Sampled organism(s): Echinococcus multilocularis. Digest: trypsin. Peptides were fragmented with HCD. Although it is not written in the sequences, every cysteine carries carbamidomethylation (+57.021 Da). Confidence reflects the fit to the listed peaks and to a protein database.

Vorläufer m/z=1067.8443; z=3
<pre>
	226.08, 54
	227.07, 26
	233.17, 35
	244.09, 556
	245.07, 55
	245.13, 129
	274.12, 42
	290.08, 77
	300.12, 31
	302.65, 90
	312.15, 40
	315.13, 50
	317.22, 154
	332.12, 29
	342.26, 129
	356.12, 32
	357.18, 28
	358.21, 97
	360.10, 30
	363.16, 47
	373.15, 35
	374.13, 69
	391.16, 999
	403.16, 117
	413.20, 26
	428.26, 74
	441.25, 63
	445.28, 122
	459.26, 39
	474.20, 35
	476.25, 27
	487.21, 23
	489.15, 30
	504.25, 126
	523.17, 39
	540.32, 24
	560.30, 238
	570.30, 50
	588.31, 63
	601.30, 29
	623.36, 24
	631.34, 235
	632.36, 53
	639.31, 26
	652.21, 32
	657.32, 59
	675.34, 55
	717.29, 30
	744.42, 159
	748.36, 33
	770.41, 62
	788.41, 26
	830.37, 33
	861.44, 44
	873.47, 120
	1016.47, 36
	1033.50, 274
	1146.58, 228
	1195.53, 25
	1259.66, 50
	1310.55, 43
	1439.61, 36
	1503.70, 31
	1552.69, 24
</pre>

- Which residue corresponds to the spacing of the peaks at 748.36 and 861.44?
  Subtraction gives 113.08, which matches the residue mass of leucine or isoleucine (L/I) (113.08).

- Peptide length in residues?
  Number of residues: 27.

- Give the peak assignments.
  m/z 391.16: b3
m/z 244.09: b2
m/z 1033.50: y9
m/z 560.30: y5
m/z 631.34: y6
m/z 1146.58: y10
m/z 744.42: y7
m/z 317.22: y3
m/z 245.13: PF internal
m/z 504.25: b4
m/z 445.28: y4
m/z 873.47: y8
m/z 403.16: LCE internal
m/z 358.21: FIP internal
m/z 290.08: CE internal
m/z 588.31: PFLTE internal
m/z 245.07: DE internal
m/z 226.08: b2-18
m/z 315.13: ADQ internal
m/z 1259.66: y11
m/z 363.16: a3
m/z 861.44: b7
m/z 274.12: LC internal
m/z 523.17: YDED internal
m/z 459.26: PFLT internal
m/z 1016.47: y9-17
m/z 474.20: CELA internal
m/z 373.15: b3-18
m/z 748.36: b6
m/z 489.15: DEDE internal
m/z 360.10: DED internal
m/z 601.30: b5
m/z 357.18: DQL internal
m/z 476.25: a4
m/z 227.07: b2-17

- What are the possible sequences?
  NEFIPFLTESIYDEDEILCELADQLGK, secure

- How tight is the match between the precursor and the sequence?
  With a calculated m/z of 1067.8443, the error comes to 0.0 ppm.

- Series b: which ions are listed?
  b2, b3, b4, b5, b6 and b7.

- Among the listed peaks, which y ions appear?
  y3, y4, y5, y6, y7, y8, y9, y10 and y11.